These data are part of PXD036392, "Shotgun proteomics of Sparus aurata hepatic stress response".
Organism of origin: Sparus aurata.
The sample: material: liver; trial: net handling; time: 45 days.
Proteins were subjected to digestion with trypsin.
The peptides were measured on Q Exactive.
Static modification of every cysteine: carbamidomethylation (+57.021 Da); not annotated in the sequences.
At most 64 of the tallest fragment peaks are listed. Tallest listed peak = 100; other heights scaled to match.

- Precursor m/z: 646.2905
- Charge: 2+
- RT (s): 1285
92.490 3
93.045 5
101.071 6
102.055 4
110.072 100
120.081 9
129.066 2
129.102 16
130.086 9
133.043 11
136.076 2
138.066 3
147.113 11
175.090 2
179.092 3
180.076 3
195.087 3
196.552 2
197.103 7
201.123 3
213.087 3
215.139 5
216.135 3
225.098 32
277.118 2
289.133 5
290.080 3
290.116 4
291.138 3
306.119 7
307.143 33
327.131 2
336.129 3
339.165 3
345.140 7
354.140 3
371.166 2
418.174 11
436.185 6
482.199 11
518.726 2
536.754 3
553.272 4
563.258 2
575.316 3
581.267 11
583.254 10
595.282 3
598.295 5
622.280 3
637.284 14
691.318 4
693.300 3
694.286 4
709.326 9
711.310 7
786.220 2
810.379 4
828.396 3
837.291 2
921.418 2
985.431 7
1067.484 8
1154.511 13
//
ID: HSEQVQFECK
Probability correct: 0.99
Formula: C54H82N16O19S
Error: +0.1 ppm
Protein match: Sushi domain-containing protein (A0A671VP38)
Location: 499-508
Order taken from the database: none
Explained peaks: 147.113 -> y1 | 307.143 -> y2 | 436.185 -> y3 | 583.254 -> y4 | 711.310 -> y5 | 810.379 -> y6 | 1067.484 -> y8 | 1154.511 -> y9 | 225.098 -> b2 | 354.140 -> b3 | 482.199 -> b4 | 581.267 -> b5 | 291.138 -> b5 2+ | 709.326 -> b6 | 985.431 -> b8 | 129.102 -> y1-H2O | 130.086 -> y1-NH3 | 289.133 -> y2-H2O | 290.116 -> y2-NH3 | 418.174 -> y3-H2O | 693.300 -> y5-H2O | 694.286 -> y5-NH3 | 921.418 -> y7-NH3 | 336.129 -> b3-H2O | 563.258 -> b5-H2O | 691.318 -> b6-H2O | 197.103 -> a2 | 553.272 -> a5 | 637.284 -> precursor-H2O 2+ | 277.118 -> int. FE | 290.080 -> int. EC | 327.131 -> int. SEQ-H2O | 345.140 -> int. SEQ | 101.071 -> Q immonium | 102.055 -> E immonium | 110.072 -> H immonium | 120.081 -> F immonium | 133.043 -> C(cam) immonium